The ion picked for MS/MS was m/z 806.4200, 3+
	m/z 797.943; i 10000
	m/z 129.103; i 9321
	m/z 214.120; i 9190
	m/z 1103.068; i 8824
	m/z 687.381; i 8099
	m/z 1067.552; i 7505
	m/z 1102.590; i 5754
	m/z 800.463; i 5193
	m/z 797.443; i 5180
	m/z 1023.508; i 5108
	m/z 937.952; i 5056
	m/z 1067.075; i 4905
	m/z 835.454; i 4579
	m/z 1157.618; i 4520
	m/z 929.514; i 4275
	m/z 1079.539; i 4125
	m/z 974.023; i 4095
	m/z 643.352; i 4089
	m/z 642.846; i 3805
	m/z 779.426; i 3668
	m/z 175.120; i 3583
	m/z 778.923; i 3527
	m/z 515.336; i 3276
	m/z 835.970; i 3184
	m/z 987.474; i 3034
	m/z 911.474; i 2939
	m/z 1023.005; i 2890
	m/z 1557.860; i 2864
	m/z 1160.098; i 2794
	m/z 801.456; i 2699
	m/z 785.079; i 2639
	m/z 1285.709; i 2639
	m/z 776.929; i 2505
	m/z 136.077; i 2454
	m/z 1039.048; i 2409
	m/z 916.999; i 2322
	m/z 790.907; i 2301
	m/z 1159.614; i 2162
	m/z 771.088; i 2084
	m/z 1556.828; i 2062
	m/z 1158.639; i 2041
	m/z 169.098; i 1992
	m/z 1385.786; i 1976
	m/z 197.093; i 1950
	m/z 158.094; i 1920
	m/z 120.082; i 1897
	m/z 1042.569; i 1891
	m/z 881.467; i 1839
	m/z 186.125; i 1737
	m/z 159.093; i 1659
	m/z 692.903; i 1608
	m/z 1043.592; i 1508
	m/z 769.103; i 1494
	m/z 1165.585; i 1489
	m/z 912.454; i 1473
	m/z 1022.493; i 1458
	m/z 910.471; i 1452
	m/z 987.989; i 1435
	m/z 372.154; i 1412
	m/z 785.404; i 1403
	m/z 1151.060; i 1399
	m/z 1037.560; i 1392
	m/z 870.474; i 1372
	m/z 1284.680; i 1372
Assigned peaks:
imm Y: 136.077
y1-NH3: 158.094
y1: 175.120
a2: 186.125
b2-NH3: 197.093
b2: 214.120
int NAGE: 372.154
y4: 515.336
y11++: 643.352
y6: 687.381
y12++: 692.903
y14++: 778.923
y14++ M+1: 779.426
y7: 800.463
y15++: 835.454
y16++: 916.999
y8: 929.514
y17++: 974.023
y9: 1042.569
y21-NH3++: 1151.060
y10: 1157.618
y11: 1285.709
y14: 1556.828
Possible sequences:
1. VNAGENYIGDVKDIELGDLVQR: confident
Calculated mass: 2416.2234 Da
Share of listed intensity explained: 38%
Cleavages seen: 14 of 21
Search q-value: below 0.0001
Species: Acididesulfobacillus acetoxydans
Residues whose order the peaks leave open: V1-N2, A3-E5, G9-D10, G17-D18, L19-Q21

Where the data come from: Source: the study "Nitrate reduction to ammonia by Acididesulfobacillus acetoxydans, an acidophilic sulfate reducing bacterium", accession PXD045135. Species sampled: Acididesulfobacillus acetoxydans. Experimental condition: strain: DSM 29876; material: cells; medium: anoxic basal medium with glycerol and yeast extract; time: mid-exponential phase; treatment: sulfate as electron acceptor (20 mM sulfate). Proteins were digested with trypsin. Instrument: Orbitrap Exploris 480, HCD.